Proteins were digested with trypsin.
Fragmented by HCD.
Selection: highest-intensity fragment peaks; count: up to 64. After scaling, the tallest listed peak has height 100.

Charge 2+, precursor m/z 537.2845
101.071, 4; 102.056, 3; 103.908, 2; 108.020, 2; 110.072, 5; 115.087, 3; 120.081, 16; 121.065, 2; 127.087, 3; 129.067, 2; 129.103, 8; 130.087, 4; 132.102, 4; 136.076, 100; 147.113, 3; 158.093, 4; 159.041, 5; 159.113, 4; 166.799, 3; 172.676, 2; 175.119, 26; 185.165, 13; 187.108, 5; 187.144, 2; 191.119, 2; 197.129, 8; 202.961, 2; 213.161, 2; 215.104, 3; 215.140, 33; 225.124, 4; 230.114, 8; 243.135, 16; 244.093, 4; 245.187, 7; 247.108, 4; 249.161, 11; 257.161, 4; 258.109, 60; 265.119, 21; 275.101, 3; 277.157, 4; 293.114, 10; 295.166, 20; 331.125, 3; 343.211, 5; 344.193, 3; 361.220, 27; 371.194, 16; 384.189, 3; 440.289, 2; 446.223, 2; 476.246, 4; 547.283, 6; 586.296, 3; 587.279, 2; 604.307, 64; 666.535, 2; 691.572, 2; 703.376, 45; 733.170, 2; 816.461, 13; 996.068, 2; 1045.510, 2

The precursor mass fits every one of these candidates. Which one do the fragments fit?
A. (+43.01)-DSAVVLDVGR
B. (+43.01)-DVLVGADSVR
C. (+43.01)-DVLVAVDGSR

Option B, (+43.01)-DVLVGADSVR.

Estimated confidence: 99%
Interpreted peaks:
* 175.119 = y1
* 361.220 = y3
* 476.246 = y4
* 547.283 = y5
* 604.307 = y6
* 703.376 = y7
* 816.461 = y8
* 159.041 = b1
* 258.109 = b2
* 371.194 = b3
* 158.093 = y1-NH3
* 257.161 = y2-NH3
* 343.211 = y3-H2O
* 344.193 = y3-NH3
* 586.296 = y6-H2O
* 587.279 = y6-NH3
* 230.114 = a2
* 101.071 = int(GA-CO)
* 129.067 = int(GA)
* 159.113 = int(SV-CO)
* 185.165 = int(VL-CO)
* 187.108 = int(SV)
* 213.161 = int(VL)
* 244.093 = int(GAD)
* 331.125 = int(GADS)